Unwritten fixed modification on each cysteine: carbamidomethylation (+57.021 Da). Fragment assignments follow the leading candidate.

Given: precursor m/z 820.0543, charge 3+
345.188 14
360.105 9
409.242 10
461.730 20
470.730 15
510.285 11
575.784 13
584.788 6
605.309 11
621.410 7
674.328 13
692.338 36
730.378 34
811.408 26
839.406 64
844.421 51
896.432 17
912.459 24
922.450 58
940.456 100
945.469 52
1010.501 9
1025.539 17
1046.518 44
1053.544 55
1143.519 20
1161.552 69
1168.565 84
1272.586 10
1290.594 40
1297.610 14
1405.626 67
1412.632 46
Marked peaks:
940.456,b8
1168.565,b10
1161.552,y10
1405.626,y12
839.406,b7
922.450,b8-H2O
1053.544,b9
945.469,y8
844.421,y7
1412.632,b12
1046.518,y9
1290.594,y11
692.338,b6
730.378,y6
811.408,a7
912.459,a8
1143.519,y10-H2O
461.730,b8-H2O 2+
1025.539,a9
470.730,b8 2+
345.188,b3
1297.610,b11
575.784,b10-H2O 2+
674.328,b6-H2O
605.309,b5
510.285,y4
1272.586,y11-H2O
409.242,y3
360.105,internal-DED
584.788,b10 2+
What it could be:
- STRPYSFTLDEDTTNYGTYVK 99%
Mods: none
Chemical formula: C109H160N26O39
Calculated mass: 2457.1336 Da
Error: +3.0 ppm
Share of listed intensity explained: 97%
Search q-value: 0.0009
Precursor neutral mass: 2457.141 Da

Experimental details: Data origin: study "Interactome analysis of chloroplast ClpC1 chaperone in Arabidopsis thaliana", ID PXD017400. Organism(s): Arabidopsis thaliana. Sample conditions: material: rosette leaf, StrepTactin affinity eluate. The protease used was trypsin. Spectra from Q Exactive.